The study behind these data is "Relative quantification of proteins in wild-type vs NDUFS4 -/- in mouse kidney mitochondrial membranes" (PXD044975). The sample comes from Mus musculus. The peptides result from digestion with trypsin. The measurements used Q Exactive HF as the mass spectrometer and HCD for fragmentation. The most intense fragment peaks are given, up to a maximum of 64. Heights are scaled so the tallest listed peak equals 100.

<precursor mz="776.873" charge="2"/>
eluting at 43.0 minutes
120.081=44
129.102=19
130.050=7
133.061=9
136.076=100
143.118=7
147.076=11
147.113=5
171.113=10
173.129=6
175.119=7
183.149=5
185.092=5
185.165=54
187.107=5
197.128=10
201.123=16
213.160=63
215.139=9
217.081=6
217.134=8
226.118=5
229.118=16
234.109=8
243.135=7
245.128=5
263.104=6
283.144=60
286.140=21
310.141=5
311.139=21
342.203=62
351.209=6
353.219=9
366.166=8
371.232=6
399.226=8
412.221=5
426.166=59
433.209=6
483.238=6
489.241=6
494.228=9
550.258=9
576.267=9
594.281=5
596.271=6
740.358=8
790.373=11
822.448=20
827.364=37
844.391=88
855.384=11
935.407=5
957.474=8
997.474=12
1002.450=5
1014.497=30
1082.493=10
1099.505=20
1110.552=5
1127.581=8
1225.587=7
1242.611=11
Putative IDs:
1. YFDLGLPNRDQTN (0.99)
Elemental formula: C68H101N19O23 | Matched intensity: 56% | Bonds covered: 7 of 12 | Termini: one end was not made by the enzyme | Order taken from the database: Y1-F2, P7-Q11
Explained peaks: imm(F) = 120.081; y1+ = 133.061; imm(Y) = 136.076; internal-LG-CO = 143.118; internal-LG = 171.113; internal-DL-CO = 201.123; y2-NH3+ = 217.081; internal-DL = 229.118; y2+ = 234.109; internal-FD = 263.104; a2+ = 283.144; internal-DLG = 286.140; b2+ = 311.139; internal-DLGL = 399.226; b3+ = 426.166; internal-FDLG = 433.209; b5+ = 596.271; y7-NH3+ = 827.364; y7+ = 844.391; y8+ = 957.474; y9-NH3+ = 997.474; y9+ = 1014.497; y10-NH3+ = 1110.552; y10+ = 1127.581; y11-NH3+ = 1225.587; y11+ = 1242.611